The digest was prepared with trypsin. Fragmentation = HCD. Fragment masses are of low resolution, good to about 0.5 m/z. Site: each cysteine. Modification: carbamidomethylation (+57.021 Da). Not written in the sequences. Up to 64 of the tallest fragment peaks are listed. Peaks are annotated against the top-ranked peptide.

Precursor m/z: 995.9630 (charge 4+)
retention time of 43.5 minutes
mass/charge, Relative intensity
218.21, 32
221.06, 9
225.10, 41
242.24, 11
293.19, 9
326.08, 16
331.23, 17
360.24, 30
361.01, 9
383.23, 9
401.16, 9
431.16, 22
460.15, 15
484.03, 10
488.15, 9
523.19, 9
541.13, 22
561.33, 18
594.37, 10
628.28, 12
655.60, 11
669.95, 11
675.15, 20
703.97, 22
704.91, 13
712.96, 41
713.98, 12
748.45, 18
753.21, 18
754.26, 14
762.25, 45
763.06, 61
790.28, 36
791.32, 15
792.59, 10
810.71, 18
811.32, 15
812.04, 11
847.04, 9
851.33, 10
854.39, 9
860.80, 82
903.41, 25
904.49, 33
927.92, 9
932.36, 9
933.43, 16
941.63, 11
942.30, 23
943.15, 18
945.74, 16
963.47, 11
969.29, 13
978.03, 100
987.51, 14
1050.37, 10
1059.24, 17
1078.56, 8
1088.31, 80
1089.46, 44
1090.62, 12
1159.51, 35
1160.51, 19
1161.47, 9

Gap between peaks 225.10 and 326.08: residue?
Measured gap 100.98 versus residue mass 101.05: a match to threonine (T).

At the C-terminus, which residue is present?
Residue: lysine (K).

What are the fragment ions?
218.21: y2, 331.23: y3, 460.15: y4, 561.33: y5, 675.15: y6, 790.28: y7, 903.41: y8, 1088.31: y10, 1159.51: y11, 904.49: y17²⁺, 225.10: b2, 326.08: b3, 383.23: b4, 712.96: b14²⁺, 762.25: b15²⁺, 860.80: b17²⁺, 1059.24: b20²⁺, 1078.56: b21-H2O²⁺, 753.21: b7-H2O or b15-H2O²⁺, 791.32: y7 iso1, 1089.46: y10 iso1, 1160.51: y11 iso1

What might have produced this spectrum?
SHTGWTTGGHTGEDVPVYAYGPSSETFAGQIDNTEIAK
Conf.: firm, 99%